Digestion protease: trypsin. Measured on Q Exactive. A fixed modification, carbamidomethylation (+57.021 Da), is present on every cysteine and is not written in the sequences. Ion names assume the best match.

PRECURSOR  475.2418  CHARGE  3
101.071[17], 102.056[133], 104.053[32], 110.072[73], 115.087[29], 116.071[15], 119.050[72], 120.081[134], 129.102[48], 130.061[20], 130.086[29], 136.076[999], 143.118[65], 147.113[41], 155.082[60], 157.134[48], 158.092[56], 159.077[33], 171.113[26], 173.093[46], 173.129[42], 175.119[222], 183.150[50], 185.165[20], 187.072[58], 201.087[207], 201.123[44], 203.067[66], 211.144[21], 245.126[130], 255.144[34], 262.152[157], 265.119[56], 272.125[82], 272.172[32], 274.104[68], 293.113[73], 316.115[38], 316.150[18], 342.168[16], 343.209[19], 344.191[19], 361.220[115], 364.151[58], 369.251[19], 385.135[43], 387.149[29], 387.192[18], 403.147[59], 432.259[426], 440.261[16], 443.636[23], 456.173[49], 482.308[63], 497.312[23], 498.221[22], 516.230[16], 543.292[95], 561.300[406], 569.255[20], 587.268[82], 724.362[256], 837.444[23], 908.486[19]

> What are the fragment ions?
y1 +R	175.119
y2 +S	262.152
y3 +V	361.220
y4 +A	432.259
y5 +E	561.300
y6 +Y	724.362
y7 +L	837.444
y8 +A	908.486
b2 +IS	201.123
b3 +D	316.150
b4 +A	387.192
b5 +E	516.230
b6 +A	587.268
y1-17	158.092
y2-17	245.126
y3-18	343.209
y3-17	344.191
y5-18	543.292
b5-18	498.221
b6-18	569.255
a2	173.129
AV-28 internal	143.118
DA-28 internal	159.077
AV internal	171.113
AE-28 internal	173.093
DA internal	187.072
AE internal	201.087
SD internal	203.067
YE-28 internal	265.119
AEA internal	272.125
SDA internal	274.104
YE internal	293.113
DAE internal	316.115
YEA internal	364.151
DAEA internal	387.149
SDAE internal	403.147
E immonium	102.056
Y immonium	136.076

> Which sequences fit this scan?
ISDAEALYEAVSR
Confidence: 0.99
Other contenders: n/a

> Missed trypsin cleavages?
None were missed.

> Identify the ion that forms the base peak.
It is Y immonium at m/z 136.076: the immonium ion of tyrosine.